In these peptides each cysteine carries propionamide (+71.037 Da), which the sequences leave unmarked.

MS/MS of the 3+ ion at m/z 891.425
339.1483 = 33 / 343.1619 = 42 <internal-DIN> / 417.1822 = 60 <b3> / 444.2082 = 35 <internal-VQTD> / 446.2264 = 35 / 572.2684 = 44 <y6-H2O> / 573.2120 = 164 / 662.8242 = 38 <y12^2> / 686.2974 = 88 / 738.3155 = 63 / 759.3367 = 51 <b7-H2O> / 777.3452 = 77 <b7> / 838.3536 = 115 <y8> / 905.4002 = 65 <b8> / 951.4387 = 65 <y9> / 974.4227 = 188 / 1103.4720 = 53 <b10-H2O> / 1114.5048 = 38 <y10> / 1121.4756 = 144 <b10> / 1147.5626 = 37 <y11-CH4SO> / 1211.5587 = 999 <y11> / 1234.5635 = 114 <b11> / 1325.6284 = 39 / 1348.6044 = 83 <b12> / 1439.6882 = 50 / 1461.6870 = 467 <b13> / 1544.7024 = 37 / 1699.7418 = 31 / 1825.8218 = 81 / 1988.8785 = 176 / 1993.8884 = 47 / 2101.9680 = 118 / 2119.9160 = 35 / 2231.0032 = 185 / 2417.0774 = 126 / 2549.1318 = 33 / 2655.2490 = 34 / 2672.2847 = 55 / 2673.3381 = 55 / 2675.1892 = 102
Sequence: CELSSSVQTDINLPYLTM[Oxidation]DSSGPK, 90%
Intensity explained: 59%
Bonds covered: 10 of 23
Order taken from the database: C1-L3, S4-V7, T9-D10, T17-K24

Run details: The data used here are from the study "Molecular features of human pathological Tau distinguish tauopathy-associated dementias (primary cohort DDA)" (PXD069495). The sample was sourced from Homo sapiens. Recorded for this sample: material: cerebral cortex; clinical group: chronic traumatic encephalopathy; extract: sarkosyl-insoluble fraction. Cleavage enzyme: trypsin. The data come from timsTOF Pro.